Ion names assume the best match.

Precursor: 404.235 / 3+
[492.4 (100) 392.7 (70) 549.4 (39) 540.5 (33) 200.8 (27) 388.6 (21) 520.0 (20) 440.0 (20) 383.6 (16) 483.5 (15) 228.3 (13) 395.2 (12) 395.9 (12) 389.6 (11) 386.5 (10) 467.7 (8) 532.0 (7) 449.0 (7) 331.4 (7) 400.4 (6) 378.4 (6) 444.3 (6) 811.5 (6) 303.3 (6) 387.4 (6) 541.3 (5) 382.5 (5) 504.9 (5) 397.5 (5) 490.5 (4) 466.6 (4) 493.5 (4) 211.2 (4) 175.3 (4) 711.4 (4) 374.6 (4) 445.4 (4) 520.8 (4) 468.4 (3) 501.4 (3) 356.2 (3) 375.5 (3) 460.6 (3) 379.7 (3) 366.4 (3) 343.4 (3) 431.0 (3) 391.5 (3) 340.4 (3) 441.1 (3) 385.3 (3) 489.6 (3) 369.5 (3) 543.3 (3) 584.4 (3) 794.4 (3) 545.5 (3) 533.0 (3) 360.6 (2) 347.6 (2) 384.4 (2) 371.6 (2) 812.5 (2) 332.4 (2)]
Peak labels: 175.3 y(1) | 200.8 y(4)++ | 228.3 b(2) | 303.3 y(3) | 400.4 y(4) | 440.0 y(9)-H2O++ | 492.4 y(10)++ | 501.4 y(5) | 540.5 y(11)-H2O++ | 549.4 y(11)++ | 711.4 y(7) | 811.5 b(8) | 812.5 b(8) isotope
Top candidate: INSGKPLTPGAR
Match confidence: 99%
Other candidates: none
Modified residues: none | Share of listed intensity explained: 43% | Cleavages seen: 7 of 11 | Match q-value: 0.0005 | Measured neutral mass: 1209.683 Da

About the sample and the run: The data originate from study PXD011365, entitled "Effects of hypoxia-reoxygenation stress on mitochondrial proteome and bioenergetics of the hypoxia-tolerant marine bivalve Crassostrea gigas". Sampled organism(s): Magallana gigas. The sample: material: gill mitochondria; extract: phosphoprotein-enriched mitochondrial proteins. Enzyme: trypsin. Fragmentation used: CID. Fragment masses are of low resolution, good to about 0.5 m/z.